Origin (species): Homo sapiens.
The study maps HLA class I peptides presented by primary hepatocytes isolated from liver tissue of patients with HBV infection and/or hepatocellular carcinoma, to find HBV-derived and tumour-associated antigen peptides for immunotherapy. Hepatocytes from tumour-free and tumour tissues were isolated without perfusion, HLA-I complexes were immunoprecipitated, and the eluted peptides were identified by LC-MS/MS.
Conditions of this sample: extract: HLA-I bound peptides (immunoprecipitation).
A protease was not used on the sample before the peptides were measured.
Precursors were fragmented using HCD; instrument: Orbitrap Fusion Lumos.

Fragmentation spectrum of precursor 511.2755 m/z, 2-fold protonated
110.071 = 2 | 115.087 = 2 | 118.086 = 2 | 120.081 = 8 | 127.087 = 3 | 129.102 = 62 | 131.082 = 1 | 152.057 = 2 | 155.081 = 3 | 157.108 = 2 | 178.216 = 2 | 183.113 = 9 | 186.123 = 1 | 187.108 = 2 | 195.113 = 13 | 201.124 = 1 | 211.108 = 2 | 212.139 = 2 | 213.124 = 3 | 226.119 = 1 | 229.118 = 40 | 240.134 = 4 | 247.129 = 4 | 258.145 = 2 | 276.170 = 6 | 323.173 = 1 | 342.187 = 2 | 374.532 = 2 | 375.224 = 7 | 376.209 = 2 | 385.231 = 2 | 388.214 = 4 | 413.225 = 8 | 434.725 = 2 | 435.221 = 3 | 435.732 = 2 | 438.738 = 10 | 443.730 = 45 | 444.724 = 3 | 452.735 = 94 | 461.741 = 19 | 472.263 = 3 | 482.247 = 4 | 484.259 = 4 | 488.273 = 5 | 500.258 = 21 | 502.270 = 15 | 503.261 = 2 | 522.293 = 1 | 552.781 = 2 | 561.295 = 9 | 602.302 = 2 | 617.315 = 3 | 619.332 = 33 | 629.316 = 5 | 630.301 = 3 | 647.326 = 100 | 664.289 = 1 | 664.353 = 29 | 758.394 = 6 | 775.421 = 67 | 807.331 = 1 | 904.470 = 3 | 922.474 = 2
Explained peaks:
m/z 118.086: y_1
m/z 247.129: y_2
m/z 375.224: y_3
m/z 522.293: y_4
m/z 342.187: b_3
m/z 413.225: b_4
m/z 500.258: b_5
m/z 647.326: b_6
m/z 775.421: b_7
m/z 388.214: b_7++
m/z 904.470: b_8
m/z 452.735: b_8++
m/z 229.118: y_2-H2O
m/z 482.247: b_5-H2O
m/z 629.316: b_6-H2O
m/z 630.301: b_6-NH3
m/z 758.394: b_7-NH3
m/z 443.730: b_8-H2O++
m/z 385.231: a_4
m/z 472.263: a_5
m/z 619.332: a_6
m/z 502.270: precursor-H2O++
m/z 240.134: internal-KE-H2O
m/z 258.145: internal-KE
m/z 276.170: internal-FK
m/z 120.081: immonium F
Matches:
#1 RNAASFKEV, probability 0.99
Monoisotopic mass: 1020.5352 Da
Share of listed intensity explained: 69%
Residues the ladder does not order: R1-A3